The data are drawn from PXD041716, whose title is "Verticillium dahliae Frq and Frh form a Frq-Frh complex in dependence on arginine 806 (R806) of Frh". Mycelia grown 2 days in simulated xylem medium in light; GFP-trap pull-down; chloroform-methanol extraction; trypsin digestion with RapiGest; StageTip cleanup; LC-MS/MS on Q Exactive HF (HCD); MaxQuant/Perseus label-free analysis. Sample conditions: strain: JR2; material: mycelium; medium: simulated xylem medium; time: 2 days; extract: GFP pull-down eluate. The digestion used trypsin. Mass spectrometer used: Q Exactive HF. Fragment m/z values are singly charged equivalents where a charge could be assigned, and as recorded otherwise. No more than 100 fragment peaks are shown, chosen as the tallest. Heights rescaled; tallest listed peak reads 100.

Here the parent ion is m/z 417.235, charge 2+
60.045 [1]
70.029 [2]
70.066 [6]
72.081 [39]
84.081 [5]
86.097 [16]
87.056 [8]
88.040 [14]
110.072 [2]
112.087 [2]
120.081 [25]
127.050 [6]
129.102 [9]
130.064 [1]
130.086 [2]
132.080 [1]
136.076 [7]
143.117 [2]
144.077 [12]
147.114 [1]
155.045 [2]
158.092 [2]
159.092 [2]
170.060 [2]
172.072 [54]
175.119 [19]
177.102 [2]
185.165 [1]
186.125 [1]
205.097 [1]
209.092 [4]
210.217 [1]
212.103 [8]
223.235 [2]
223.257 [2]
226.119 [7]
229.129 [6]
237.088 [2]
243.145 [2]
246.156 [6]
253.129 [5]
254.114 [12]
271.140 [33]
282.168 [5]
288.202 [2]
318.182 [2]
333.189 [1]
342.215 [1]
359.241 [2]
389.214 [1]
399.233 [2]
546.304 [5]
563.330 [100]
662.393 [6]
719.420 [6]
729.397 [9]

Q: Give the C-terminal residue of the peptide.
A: Arginine (R).

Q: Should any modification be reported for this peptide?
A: No modifications to list.

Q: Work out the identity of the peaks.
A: 175.119: y1+, 246.156: y2+, 359.241: y3+, 563.330: y5+, 282.168: y5++, 662.393: y6+, 719.420: y7+, 172.072: b2+, 271.140: b3+, 158.092: y1-NH3+, 229.129: y2-NH3+, 342.215: y3-NH3+, 399.233: y4-NH3+, 546.304: y5-NH3+, 155.045: b2-NH3+, 253.129: b3-H2O+, 254.114: b3-NH3+, 87.056: a1+, 144.077: a2+, 243.145: a3+, 177.102: int(FG-CO), 205.097: int(FG), 318.182: int(FGL), 72.081: imm(V), 86.097: imm(L/I), 112.087: imm(R-NH3), 120.081: imm(F)

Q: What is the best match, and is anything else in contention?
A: NGVFGLAR (confidence 0.99)

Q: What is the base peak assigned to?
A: m/z 563.330 is identified as y5+, representing the last 5 residues (FGLAR), charge 1+.

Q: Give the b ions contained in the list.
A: b2 and b3.

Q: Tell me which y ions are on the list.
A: y1, y2, y3, y5, y6 and y7.